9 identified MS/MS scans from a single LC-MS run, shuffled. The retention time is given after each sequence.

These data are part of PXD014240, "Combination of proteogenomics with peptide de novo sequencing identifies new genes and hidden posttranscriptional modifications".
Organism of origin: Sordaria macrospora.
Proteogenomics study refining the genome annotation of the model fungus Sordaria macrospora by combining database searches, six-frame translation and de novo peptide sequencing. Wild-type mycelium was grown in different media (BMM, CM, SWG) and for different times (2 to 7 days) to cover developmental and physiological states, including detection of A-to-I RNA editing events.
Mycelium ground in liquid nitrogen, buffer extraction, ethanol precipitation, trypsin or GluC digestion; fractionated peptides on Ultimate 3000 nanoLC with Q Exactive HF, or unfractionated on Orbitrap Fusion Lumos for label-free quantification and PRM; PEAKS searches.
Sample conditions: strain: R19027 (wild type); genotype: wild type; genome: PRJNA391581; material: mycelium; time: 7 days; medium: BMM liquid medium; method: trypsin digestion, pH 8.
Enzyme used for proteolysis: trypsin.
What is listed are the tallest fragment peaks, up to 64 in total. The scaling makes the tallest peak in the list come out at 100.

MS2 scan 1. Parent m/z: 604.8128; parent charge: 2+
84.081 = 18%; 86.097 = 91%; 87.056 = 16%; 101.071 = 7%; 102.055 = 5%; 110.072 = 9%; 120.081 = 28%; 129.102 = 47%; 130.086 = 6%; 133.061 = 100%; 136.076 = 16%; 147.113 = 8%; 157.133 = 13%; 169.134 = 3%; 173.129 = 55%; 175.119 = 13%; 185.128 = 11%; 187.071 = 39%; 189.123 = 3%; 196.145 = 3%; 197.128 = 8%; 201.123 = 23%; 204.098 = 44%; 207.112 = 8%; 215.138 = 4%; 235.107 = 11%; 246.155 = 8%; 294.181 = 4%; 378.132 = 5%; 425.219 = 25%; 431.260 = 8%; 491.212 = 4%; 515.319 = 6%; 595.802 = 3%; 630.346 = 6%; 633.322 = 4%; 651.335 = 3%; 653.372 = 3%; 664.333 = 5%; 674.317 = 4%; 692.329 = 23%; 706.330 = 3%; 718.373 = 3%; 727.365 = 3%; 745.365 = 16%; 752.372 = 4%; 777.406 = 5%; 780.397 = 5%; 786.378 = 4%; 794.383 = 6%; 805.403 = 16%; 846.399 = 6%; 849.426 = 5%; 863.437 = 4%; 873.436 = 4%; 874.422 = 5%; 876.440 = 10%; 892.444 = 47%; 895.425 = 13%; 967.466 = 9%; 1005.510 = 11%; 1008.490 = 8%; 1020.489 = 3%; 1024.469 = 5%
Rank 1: TVSKVDDFLAN
Certainty: very high, 99%
Annotated peaks:
133.061  y1
204.098  y2
1008.490  y9
201.123  b2
515.319  b5
630.346  b6
892.444  b8
187.071  y2-17
727.365  b7-18
173.129  a2
595.802  precursor-18^2
157.133  internal LA-28
185.128  internal LA
378.132  internal DDF
491.212  internal DDFL
84.081  K-17 immonium
86.097  L/I immonium
87.056  N immonium
120.081  F immonium
Retention time: 41.7 min

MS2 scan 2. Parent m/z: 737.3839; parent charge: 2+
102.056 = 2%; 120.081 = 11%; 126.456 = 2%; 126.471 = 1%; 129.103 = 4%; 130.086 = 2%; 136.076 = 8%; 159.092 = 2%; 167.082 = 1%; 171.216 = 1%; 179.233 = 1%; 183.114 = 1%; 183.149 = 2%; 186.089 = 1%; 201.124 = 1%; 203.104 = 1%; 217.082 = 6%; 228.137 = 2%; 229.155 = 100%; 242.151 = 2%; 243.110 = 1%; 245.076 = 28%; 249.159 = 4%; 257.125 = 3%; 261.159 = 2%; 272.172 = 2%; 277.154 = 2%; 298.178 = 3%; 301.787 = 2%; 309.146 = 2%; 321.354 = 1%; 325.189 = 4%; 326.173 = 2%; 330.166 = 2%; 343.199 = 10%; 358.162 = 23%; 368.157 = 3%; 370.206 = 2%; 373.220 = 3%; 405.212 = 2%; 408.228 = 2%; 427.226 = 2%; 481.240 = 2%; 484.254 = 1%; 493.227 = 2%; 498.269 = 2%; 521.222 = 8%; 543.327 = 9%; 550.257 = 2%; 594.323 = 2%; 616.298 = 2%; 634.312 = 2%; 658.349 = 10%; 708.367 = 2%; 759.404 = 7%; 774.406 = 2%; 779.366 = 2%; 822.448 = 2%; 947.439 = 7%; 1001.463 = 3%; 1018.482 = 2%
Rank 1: DELYLQNAALNPL
Certainty: very high, 99%
Annotated peaks:
229.155  y2
343.199  y3
245.076  b2
358.162  b3
521.222  b4
634.312  b5
947.439  b8
1018.482  b9
325.189  y3-18
326.173  y3-17
616.298  b5-18
1001.463  b9-17
217.082  a2
330.166  a3
493.227  a4
186.089  internal NA
242.151  internal LQ
243.110  internal QN
249.159  internal LY-28
257.125  internal NAA
277.154  internal LY
370.206  internal NAAL
405.212  internal YLQ
102.056  E immonium
136.076  Y immonium
Retention time: 92.2 min

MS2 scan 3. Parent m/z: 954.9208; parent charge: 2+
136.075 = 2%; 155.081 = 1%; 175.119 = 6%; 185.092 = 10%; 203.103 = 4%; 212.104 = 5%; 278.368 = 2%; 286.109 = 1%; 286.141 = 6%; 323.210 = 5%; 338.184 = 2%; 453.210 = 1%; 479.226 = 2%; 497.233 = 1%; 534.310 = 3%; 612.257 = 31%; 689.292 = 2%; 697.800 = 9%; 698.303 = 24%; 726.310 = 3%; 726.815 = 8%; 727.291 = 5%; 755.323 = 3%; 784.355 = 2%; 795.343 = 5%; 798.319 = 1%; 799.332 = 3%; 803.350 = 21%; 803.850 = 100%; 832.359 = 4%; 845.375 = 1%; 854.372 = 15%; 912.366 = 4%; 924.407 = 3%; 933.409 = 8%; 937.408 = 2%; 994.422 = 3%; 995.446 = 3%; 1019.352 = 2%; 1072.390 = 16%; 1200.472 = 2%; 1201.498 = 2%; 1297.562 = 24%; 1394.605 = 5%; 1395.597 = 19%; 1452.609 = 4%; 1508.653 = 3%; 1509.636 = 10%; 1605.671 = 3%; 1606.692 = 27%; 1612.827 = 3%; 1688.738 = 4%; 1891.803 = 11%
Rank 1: TTTPGGPPKC[Carbamidomethyl]NADNC[Carbamidomethyl]YR
Certainty: very high, 99%
Annotated peaks:
175.119  y1
338.184  y2
612.257  y4
727.291  y5
798.319  y6
912.366  y7
1072.390  y8
1200.472  y9
1394.605  y11
697.800  y11^2
726.310  y12^2
1508.653  y13
1605.671  y14
803.350  y14^2
203.103  b2
1297.562  b13
689.292  y11-17^2
1688.738  y15-18
845.375  y15-17^2
185.092  b2-18
286.141  b3-18
497.233  b6-18
212.104  internal PGG
323.210  internal PPK
136.075  Y immonium
Retention time: 10.9 min

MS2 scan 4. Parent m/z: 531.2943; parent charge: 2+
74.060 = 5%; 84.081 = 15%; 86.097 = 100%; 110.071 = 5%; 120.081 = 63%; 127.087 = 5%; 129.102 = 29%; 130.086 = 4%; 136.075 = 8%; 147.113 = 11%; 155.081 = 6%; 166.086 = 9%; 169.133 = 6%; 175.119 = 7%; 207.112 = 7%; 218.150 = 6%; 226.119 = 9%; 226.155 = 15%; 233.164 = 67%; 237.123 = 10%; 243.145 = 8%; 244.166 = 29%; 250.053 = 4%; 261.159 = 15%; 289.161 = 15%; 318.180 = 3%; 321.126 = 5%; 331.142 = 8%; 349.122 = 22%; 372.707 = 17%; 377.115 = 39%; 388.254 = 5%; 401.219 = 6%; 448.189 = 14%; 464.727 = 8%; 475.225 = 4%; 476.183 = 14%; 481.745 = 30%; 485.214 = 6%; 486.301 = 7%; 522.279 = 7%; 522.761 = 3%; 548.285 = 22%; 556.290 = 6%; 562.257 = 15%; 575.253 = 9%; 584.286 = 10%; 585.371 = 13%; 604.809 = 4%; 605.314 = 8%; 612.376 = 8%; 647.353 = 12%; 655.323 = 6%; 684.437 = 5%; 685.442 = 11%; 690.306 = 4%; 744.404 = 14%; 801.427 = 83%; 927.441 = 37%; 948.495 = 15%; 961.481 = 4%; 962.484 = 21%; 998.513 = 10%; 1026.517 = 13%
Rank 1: IFGPVC[Carbamidomethyl]AVAK
Certainty: very high, 99%
Annotated peaks:
147.113  y1
218.150  y2
388.254  y4
548.285  y5
647.353  y6
744.404  y7
372.707  y7^2
801.427  y8
401.219  y8^2
948.495  y9
261.159  b2
318.180  b3
129.102  y1-18
130.086  y1-17
233.164  a2
127.087  internal GP-28
155.081  internal GP
331.142  internal VC[Carbamidomethyl]A
84.081  K-17 immonium
86.097  L/I immonium
120.081  F immonium
Retention time: 41.3 min

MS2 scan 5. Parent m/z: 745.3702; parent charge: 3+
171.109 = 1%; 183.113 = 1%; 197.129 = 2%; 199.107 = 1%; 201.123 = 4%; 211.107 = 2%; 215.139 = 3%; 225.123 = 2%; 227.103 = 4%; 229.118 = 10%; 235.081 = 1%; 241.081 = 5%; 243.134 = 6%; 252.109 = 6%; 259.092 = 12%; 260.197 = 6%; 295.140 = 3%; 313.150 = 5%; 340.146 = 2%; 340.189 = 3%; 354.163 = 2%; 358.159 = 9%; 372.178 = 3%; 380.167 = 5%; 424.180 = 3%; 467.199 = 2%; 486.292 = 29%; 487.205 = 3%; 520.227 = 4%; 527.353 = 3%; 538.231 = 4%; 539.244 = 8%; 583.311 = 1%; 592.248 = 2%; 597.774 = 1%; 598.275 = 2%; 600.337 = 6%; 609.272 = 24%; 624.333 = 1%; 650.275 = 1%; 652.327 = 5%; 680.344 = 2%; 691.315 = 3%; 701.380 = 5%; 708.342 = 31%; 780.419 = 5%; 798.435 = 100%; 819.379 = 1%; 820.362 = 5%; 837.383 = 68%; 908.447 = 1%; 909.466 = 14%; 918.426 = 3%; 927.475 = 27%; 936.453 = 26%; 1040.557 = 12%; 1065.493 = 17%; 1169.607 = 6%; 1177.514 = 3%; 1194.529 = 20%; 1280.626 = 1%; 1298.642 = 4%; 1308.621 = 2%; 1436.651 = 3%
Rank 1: NHQSAAVEVEELEPTNPELK
Certainty: very high, 99%
Annotated peaks:
260.197  y2
486.292  y4
600.337  y5
701.380  y6
798.435  y7
927.475  y8
1040.557  y9
1169.607  y10
1298.642  y11
252.109  b2
380.167  b3
467.199  b4
538.231  b5
609.272  b6
708.342  b7
837.383  b8
936.453  b9
1065.493  b10
1194.529  b11
597.774  b11^2
1436.651  b13
583.311  y5-17
780.419  y7-18
909.466  y8-18
1280.626  y11-18
235.081  b2-17
520.227  b5-18
592.248  b6-17
691.315  b7-17
819.379  b8-18
820.362  b8-17
1177.514  b11-17
680.344  a7
199.107  internal PT
201.123  internal VE-28
211.107  internal VE-18
215.139  internal EL-28
225.123  internal EL-18
227.103  internal EP
229.118  internal VE
241.081  internal EE-18
243.134  internal EL
259.092  internal EE
295.140  internal PTN-18
313.150  internal PTN
354.163  internal EEL-18
358.159  internal EVE
372.178  internal EEL
487.205  internal EVEE
539.244  internal PTNPE
652.327  internal PTNPEL
Retention time: 45.3 min

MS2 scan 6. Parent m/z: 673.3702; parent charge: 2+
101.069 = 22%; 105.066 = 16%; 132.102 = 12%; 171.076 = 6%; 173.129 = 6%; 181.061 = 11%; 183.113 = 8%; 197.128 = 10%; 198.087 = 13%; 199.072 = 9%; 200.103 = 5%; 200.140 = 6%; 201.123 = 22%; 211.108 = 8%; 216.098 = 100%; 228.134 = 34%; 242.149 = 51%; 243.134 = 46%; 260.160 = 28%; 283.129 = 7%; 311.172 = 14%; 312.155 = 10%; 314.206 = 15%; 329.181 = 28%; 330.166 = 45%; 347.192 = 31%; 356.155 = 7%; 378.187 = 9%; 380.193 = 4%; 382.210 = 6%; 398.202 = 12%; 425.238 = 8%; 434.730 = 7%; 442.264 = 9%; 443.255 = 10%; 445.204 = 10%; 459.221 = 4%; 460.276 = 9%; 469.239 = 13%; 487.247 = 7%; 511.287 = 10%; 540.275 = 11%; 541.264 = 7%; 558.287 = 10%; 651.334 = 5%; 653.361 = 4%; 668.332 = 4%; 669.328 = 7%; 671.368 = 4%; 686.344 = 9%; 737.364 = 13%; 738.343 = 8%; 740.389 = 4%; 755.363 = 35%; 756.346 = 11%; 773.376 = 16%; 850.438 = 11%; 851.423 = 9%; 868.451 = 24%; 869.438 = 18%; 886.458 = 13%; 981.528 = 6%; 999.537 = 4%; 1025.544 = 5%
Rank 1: LNTSAAQSLLSQL
Certainty: very high, 99%
Annotated peaks:
132.102  y1
260.160  y2
347.192  y3
460.276  y4
228.134  b2
329.181  b3
487.247  b5
558.287  b6
686.344  b7
773.376  b8
886.458  b9
999.537  b10
242.149  y2-18
243.134  y2-17
330.166  y3-17
442.264  y4-18
211.108  b2-17
311.172  b3-18
312.155  b3-17
398.202  b4-18
469.239  b5-18
540.275  b6-18
541.264  b6-17
668.332  b7-18
755.363  b8-18
756.346  b8-17
868.451  b9-18
869.438  b9-17
981.528  b10-18
200.140  a2
173.129  internal SL-28
183.113  internal SL-18
198.087  internal NT-18
200.103  internal AQ
201.123  internal SL
216.098  internal NT
314.206  internal SLL
101.069  Q immonium
Retention time: 84.1 min

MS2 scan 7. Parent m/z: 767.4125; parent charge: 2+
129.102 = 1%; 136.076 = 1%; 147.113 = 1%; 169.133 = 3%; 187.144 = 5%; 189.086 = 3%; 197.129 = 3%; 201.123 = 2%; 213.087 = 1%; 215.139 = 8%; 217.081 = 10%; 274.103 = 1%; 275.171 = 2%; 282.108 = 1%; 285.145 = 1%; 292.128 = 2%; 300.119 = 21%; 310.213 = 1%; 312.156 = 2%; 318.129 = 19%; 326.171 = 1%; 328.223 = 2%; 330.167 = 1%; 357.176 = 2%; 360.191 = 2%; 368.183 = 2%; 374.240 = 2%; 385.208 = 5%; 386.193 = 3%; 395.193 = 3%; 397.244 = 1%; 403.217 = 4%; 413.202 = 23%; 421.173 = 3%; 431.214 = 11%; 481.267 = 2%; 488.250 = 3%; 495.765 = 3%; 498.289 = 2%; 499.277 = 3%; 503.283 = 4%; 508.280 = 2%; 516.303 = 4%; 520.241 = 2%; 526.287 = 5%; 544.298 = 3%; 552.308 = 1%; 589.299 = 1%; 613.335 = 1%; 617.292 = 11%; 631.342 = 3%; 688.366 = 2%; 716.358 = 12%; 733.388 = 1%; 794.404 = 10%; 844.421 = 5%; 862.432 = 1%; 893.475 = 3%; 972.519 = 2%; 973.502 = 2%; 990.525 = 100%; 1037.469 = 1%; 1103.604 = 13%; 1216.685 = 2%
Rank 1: SETLLPVYQEVQK
Certainty: very high, 99%
Annotated peaks:
147.113  y1
275.171  y2
374.240  y3
503.283  y4
631.342  y5
794.404  y6
893.475  y7
990.525  y8
495.765  y8^2
1103.604  y9
552.308  y9^2
1216.685  y10
217.081  b2
318.129  b3
431.214  b4
544.298  b5
129.102  y1-18
613.335  y5-18
972.519  y8-18
973.502  y8-17
300.119  b3-18
413.202  b4-18
526.287  b5-18
189.086  a2
403.217  a4
516.303  a5
169.133  internal PV-28
187.144  internal TL-28
197.129  internal PV
215.139  internal TL
292.128  internal YQ
310.213  internal LPV
328.223  internal TLL
357.176  internal QEV
360.191  internal PVY
421.173  internal YQE
488.250  internal PVYQ
520.241  internal VYQE
617.292  internal PVYQE
716.358  internal PVYQEV
136.076  Y immonium
Retention time: 54.4 min

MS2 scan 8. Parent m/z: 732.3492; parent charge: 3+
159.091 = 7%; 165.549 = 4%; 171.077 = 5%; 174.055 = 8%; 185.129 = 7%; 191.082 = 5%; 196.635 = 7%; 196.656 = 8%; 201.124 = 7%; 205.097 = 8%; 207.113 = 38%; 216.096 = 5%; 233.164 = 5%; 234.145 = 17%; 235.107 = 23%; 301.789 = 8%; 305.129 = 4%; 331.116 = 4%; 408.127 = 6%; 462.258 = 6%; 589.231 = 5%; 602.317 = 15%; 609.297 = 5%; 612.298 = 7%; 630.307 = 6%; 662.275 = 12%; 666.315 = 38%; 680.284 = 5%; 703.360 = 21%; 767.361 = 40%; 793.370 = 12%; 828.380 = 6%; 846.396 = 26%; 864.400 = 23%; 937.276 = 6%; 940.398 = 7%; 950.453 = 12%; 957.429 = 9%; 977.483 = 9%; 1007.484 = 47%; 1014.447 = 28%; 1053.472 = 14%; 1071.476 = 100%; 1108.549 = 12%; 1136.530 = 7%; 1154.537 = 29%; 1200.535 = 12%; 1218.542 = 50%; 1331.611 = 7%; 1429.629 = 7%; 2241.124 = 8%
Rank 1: YASTEGALALFGGW[Trp->Kynurenin]TGM[Oxidation]DLSK
Certainty: high, 90%
Annotated peaks:
234.145  y2
462.258  y4
609.297  y5
666.315  y6
767.361  y7
957.429  y8
1014.447  y9
1071.476  y10
1218.542  y11
1331.611  y12
235.107  b2
680.284  b7
793.370  b8
864.400  b9
977.483  b10
602.317  y6-64
703.360  y7-64
940.398  y8-17
950.453  y9-64
1053.472  y10-18
1154.537  y11-64
1200.535  y11-18
1007.484  y20-18^2
662.275  b7-18
846.396  b9-18
207.113  a2
185.129  internal AL
201.124  internal LS
205.097  internal FG
159.091  W immonium
Retention time: 86.0 min

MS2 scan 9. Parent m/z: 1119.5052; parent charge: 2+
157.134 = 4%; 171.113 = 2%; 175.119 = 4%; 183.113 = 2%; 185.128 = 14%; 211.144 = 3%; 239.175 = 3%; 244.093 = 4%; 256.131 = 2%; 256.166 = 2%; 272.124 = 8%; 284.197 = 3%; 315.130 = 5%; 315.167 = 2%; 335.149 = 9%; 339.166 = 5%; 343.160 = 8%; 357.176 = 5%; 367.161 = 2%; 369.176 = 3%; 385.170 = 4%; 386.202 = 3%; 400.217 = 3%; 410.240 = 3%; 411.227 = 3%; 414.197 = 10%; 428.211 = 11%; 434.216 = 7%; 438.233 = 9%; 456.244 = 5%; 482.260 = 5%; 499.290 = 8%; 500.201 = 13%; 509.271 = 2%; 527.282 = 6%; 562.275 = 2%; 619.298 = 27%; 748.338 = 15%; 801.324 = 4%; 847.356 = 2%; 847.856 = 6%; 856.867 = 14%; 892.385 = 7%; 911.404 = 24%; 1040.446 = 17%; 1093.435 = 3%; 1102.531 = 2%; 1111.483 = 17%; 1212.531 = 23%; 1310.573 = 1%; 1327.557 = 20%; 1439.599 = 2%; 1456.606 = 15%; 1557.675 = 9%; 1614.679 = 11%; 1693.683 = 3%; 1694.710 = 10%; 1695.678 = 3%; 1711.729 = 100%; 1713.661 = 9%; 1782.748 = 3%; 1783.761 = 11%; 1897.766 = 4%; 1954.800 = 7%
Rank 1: IAVGDAPGTEDTAEYEGQVC[Carbamidomethyl]R
Certainty: very high, 99%
Annotated peaks:
175.119  y1
335.149  y2
434.216  y3
562.275  y4
619.298  y5
748.338  y6
911.404  y7
1040.446  y8
1111.483  y9
1212.531  y10
1327.557  y11
1456.606  y12
1614.679  y14
1711.729  y15
1782.748  y16
1897.766  y17
1954.800  y18
185.128  b2
284.197  b3
456.244  b5
527.282  b6
1694.710  y15-17
847.356  y15-18^2
847.856  y15-17^2
438.233  b5-18
509.271  b6-18
157.134  a2
499.290  a6
171.113  internal AV
244.093  internal GDA
256.131  internal PGT
272.124  internal VGD
315.130  internal EGQ
343.160  internal AVGD
385.170  internal PGTE
414.197  internal EGQV
500.201  internal PGTED
Retention time: 44.2 min